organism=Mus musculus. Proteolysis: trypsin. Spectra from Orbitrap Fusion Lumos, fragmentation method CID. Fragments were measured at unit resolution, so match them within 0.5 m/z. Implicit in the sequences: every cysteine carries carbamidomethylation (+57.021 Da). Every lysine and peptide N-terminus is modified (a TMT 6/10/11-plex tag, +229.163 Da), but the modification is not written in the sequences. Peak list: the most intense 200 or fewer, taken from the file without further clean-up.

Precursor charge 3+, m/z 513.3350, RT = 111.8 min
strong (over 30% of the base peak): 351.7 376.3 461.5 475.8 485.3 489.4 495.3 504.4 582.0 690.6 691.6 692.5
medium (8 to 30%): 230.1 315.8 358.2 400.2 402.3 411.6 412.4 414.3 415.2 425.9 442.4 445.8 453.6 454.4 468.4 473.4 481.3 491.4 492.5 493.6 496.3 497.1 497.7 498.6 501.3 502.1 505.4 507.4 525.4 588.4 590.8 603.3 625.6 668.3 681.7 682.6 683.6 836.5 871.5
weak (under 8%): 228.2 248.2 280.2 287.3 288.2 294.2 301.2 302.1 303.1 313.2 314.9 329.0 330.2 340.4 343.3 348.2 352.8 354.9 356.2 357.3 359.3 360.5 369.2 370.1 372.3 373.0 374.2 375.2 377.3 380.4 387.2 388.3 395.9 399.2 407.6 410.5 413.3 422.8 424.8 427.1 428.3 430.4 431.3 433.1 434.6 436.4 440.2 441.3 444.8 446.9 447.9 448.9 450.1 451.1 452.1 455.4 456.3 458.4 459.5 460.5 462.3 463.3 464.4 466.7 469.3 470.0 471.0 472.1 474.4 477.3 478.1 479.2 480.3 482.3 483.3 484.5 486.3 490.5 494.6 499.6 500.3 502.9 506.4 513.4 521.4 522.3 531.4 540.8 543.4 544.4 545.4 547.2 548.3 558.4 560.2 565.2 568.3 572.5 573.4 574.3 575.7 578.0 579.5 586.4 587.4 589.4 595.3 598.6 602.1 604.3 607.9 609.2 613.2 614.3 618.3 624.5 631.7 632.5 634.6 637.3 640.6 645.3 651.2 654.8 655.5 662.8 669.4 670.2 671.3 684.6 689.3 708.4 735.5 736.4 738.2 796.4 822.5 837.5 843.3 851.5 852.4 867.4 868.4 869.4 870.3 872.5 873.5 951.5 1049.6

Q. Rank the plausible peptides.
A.
* KDTFVLK: probable, 95%

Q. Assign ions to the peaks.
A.
mz,ion
351.7,b_2²⁺
358.2,y_1-H2O
376.3,y_1
377.3,y_1 isotope
402.3,b_3²⁺
475.8,b_4²⁺
489.4,y_2
490.5,y_2 isotope
507.4,prec-H2O³⁺
525.4,b_5²⁺
582.0,b_6²⁺
587.4,b_1
588.4,y_3
589.4,y_3 isotope
735.5,y_4
736.4,y_4 isotope
836.5,y_5
837.5,y_5 isotope
1049.6,b_5

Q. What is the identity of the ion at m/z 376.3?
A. The m/z 376.3 peak is y_1, meaning the last residue (K), charge 1+.

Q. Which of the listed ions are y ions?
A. y1, y2, y3, y4 and y5.

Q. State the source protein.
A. Rho GDP-dissociation inhibitor 2 (Arhgdib, Q61599), residues 95 to 101.